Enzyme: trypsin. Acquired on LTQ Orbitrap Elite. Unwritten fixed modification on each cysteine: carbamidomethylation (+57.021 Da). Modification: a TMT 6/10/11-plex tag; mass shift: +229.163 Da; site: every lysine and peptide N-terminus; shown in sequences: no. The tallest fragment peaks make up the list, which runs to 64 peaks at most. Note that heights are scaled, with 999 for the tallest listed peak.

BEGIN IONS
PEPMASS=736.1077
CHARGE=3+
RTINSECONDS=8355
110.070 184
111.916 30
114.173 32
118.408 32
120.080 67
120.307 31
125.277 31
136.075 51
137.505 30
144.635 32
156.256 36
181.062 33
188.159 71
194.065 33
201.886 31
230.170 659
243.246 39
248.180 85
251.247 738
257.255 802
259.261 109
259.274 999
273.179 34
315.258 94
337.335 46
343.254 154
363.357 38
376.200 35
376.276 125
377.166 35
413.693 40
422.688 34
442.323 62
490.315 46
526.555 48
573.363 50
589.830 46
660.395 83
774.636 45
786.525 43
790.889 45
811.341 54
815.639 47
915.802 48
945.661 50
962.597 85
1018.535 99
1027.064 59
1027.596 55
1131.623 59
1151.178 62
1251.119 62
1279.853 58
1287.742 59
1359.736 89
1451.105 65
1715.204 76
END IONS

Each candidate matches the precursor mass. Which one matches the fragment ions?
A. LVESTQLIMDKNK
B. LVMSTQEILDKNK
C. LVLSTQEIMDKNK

LVMSTQEILDKNK, option B. Matched b and y ion counts: 6 for A, 10 for B and 6 for C.

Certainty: confident, 99%
Fragment ions: 230.170 is cleaved tag, 343.254 is b1, 376.276 is y1, 1018.535 is b7, 315.258 is a1, 1359.736 is b10, 962.597 is y4, 660.395 is b4, 442.323 is b2, 1131.623 is b8, 573.363 is b3, 490.315 is y2